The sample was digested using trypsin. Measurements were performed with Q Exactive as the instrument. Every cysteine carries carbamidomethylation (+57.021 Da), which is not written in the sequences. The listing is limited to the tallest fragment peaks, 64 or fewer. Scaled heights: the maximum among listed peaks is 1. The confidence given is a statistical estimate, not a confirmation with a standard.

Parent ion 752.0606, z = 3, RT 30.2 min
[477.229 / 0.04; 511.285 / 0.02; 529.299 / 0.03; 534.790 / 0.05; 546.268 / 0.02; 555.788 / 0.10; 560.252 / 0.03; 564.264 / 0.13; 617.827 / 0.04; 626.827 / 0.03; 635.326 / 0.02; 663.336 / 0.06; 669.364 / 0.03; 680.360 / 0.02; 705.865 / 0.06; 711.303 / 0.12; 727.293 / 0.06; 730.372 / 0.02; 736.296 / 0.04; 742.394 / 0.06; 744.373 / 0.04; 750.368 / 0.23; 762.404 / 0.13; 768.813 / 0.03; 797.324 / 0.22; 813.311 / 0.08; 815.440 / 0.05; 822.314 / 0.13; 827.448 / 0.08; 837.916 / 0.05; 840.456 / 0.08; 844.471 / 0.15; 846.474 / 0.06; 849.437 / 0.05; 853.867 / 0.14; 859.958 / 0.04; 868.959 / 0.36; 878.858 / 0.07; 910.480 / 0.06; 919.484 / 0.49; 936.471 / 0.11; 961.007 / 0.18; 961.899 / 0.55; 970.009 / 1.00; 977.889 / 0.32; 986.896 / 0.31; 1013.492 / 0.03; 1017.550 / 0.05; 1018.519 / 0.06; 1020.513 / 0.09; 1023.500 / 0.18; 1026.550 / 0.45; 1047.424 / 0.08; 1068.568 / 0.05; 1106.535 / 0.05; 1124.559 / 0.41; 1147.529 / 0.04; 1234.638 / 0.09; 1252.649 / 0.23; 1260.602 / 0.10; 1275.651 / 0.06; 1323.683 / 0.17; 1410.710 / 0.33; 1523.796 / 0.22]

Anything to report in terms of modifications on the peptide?
Negative.

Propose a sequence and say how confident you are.
#1 AMITTGGVLSAKTSSVSVSNESK (prob. 0.99)

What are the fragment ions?
477.229 = y(4), 564.264 = y(5), 617.827 = y(12)-H2O++, 626.827 = y(12)++, 663.336 = y(6), 705.865 = y(14)++, 750.368 = y(7), 762.404 = y(15)++, 840.456 = y(17)++, 844.471 = b(9), 849.437 = y(8), 859.958 = y(18)-H2O++, 868.959 = y(18)++, 910.480 = y(19)-H2O++, 919.484 = y(19)++, 936.471 = y(9), 961.007 = y(20)-H2O++, 970.009 = y(20)++, 1017.550 = y(21)-H2O++, 1023.500 = y(10), 1026.550 = y(21)++, 1106.535 = y(11)-H2O, 1124.559 = y(11), 1234.638 = y(12)-H2O, 1252.649 = y(12), 1323.683 = y(13), 1410.710 = y(14), 1523.796 = y(15)

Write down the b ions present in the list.
b9.

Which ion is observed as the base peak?
It is y(20)++ at m/z 970.009: the last 20 residues (TTGGVLSAKTSSVSVSNESK), charge 2+.